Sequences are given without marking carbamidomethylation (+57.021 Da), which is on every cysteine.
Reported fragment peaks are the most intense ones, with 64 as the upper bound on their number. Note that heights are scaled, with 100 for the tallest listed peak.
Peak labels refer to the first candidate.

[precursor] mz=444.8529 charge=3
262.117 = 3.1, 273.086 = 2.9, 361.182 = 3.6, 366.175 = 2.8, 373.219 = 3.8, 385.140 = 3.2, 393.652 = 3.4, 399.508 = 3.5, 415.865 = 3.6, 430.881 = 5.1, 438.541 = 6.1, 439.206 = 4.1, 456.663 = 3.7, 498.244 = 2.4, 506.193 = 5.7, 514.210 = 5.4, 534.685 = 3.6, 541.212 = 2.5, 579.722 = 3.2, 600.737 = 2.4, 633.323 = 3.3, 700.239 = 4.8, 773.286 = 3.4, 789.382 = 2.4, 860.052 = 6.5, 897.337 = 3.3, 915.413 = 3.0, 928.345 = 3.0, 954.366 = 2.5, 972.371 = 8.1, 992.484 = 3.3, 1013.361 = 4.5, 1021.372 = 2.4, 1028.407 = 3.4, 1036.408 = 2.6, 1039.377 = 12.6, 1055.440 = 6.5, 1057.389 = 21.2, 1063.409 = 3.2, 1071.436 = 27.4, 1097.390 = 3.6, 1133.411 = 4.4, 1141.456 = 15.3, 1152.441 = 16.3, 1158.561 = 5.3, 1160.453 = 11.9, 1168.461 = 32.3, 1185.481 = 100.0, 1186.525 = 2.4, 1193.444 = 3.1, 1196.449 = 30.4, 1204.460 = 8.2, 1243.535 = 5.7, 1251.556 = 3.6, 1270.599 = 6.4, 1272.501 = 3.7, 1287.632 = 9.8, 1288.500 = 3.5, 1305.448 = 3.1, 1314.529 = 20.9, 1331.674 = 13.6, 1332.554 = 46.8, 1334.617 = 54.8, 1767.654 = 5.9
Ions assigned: 633.323 y6; 393.652 y7++ +D(+37.95); 972.371 y8 +W; 1071.436 y9 +V; 1185.481 y10 +N; 262.117 b2 +FN; 361.182 b3 +V; 700.239 b5 +WD(+37.95); 1057.389 b9; 385.140 y7-NH3++; 954.366 y8-H2O; 1168.461 y10-NH3; 1039.377 b9-H2O; 1332.554 p
Call: FNVWDTAGQEK, carrying a calcium ion in place of two protons (+37.947 Da) at an undetermined site
Confidence in the match: highly likely
Source protein: GTP-binding nuclear protein Ran (RAN, P62826) | Location: 61-71 | Organism: Homo sapiens | Measured neutral mass: 1331.537 Da

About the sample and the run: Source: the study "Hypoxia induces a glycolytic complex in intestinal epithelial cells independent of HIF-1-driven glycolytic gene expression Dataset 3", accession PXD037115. The sample originates from Homo sapiens. The sample: strain: Caco-2; material: cells. enzyme=trypsin. Mass spectrometer used: Q Exactive. Fragment peaks have been charge-reduced to 1+ wherever their charge could be determined.